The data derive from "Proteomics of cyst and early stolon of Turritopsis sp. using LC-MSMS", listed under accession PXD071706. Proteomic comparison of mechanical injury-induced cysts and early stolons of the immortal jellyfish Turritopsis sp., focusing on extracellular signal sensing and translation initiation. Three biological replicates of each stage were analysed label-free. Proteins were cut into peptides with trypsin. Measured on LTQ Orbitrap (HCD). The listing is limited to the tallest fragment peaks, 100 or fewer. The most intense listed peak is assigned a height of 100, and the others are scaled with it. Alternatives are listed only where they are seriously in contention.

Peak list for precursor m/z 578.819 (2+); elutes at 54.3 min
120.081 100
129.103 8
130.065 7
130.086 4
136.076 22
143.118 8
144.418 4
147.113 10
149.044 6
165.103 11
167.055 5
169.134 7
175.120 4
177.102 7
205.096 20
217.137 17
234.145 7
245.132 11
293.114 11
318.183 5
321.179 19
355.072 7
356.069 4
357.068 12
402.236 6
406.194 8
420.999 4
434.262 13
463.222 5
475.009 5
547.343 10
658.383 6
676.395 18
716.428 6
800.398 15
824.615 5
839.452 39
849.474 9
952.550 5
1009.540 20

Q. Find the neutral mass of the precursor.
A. 1155.623 Da, the result of (m/z minus 1.00728) times 2.

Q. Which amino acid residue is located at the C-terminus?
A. Lysine (K).

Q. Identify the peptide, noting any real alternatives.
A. {"FGLYEVITSK": 0.98}

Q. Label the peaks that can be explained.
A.
imm(F): 120.081
y7: 839.452
imm(Y): 136.076
b2: 205.096
y9: 1009.540
y6: 676.395
int YE: 293.114
y5: 547.343
y1: 147.113
y1-H2O: 129.103
a2: 177.102
y2: 234.145
y6-H2O: 658.383
int GLYE: 463.222
y8: 952.550
b3: 318.183
y1-NH3: 130.086

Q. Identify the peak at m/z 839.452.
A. The ion observed at m/z 839.452 is y7. It represents the last 7 residues (YEVITSK), charge 1+.

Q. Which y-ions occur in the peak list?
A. y1, y2, y5, y6, y7, y8 and y9.

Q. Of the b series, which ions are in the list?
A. b2 and b3.

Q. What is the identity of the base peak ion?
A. m/z 120.081: imm(F), the immonium ion of phenylalanine.